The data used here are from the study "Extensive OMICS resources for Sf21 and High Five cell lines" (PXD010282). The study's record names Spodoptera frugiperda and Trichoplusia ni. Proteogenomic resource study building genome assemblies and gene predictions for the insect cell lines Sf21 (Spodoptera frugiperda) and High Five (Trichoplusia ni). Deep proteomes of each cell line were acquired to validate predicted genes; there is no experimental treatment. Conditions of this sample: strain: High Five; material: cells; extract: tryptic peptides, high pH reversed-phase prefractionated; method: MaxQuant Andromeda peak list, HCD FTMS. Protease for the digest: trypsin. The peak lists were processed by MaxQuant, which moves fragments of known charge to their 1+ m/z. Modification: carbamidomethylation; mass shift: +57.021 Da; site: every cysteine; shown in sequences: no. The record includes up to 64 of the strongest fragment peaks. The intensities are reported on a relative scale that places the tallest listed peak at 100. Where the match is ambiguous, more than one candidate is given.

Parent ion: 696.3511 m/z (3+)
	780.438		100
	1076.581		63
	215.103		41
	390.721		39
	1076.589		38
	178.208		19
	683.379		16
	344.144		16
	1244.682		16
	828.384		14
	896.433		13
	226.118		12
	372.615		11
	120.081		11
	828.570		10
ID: VDELDAAEPAPGAAPPAPDRK
Chance of being right: 90%
Modifications: none
Mass error: -0.8 ppm
Taxon: Trichoplusia ni
Precursor neutral mass: 2086.031 Da
Stretches of unproven order: V1-D2, L4-E8, P9-A10, P11-A14, P16-K21
Labelled peaks:
| m/z | ion |
|---|---|
| 683.379 | y(6) |
| 780.438 | y(7) |
| 390.721 | y(7) 2+ |
| 1076.589 | y(11) |
| 1244.682 | y(13) |
| 215.103 | b(2) |
| 344.144 | b(3) |
| 226.118 | int(APG) |